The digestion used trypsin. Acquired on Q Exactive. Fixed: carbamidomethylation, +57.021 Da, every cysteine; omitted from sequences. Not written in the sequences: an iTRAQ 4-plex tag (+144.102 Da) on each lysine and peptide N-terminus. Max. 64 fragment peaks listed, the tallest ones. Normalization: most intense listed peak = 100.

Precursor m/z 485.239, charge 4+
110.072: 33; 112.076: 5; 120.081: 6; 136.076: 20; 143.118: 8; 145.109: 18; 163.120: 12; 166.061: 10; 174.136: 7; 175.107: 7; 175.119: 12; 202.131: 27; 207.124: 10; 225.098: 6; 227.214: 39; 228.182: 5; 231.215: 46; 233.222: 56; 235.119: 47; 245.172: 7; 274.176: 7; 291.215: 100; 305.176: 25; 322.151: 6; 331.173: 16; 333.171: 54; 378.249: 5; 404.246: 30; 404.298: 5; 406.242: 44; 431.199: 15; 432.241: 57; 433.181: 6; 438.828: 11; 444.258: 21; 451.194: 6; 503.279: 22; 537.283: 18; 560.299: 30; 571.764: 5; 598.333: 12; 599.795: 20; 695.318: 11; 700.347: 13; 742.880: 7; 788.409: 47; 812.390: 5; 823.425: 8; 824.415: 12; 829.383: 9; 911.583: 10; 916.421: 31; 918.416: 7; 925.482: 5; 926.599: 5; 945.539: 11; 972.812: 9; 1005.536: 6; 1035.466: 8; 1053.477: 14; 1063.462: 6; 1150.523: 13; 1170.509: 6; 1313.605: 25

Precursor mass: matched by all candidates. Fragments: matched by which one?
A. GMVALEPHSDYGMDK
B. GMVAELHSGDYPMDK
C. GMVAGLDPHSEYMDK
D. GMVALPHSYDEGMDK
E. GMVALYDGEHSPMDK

Pick C, GMVAGLDPHSEYMDK. Counting the matched b and y ions gives 7 for A, 7 for B, 14 for C, 7 for D and 7 for E.

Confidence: high
Peak annotations: y1 291.215 | y2 406.242 | y3 537.283 | y4 700.347 | y5 829.383 | y6 916.421 | y7 1053.477 | y8 1150.523 | b1 202.131 | b2 333.171 | b3 432.241 | b4 503.279 | b5 560.299 | b7 788.409 | y7-H2O 1035.466 | a1 174.136 | a2 305.176 | a3 404.246 | internal-PH-CO 207.124 | internal-HS 225.098 | internal-PH 235.119 | internal-PHS 322.151 | internal-PHSE 451.194 | immonium H 110.072 | immonium Y 136.076 | whole tag 145.109